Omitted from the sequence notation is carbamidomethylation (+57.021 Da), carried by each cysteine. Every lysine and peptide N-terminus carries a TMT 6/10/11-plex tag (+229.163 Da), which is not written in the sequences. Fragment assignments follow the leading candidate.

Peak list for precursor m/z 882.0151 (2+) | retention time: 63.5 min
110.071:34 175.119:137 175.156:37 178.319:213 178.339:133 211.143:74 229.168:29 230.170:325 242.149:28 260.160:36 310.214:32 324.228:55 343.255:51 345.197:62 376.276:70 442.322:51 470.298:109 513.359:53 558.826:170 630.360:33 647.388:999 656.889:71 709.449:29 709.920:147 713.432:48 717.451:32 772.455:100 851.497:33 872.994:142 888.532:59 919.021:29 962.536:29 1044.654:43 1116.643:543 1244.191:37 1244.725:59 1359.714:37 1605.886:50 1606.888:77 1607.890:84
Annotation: 175.119 (y1), 647.388 (y5), 709.920 (y9++), 345.197 (b1), 888.532 (b3), 1116.643 (b5), 558.826 (b5++), 656.889 (b7++), 713.432 (b8++), 630.360 (y5-NH3), 310.214 (PVL internal), 772.455 (WKLD internal), 230.170 (intact tag)
Best candidate: DWKLDPVLYR (very strong)
Mods: only the fixed ones
Elemental formula: C78[13C]8H133N17[15N]2O20
Precursor mass error: -1.5 ppm
Matched intensity: 62%
Bond coverage: 6 of 9
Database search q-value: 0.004
Protein match: Golgi apparatus protein 1 (GLG1, Q92896)
Species: Homo sapiens
Observed mass: 1762.016 Da
Order not shown by the fragments: W2-K3, L4-D5, P6-V7

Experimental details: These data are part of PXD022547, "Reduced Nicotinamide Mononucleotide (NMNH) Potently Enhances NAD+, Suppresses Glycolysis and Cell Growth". The analysed material came from Homo sapiens. Sample details: material: cultured cells. The digest was prepared with trypsin. The instrument was Orbitrap Fusion Lumos, and the fragmentation method was HCD.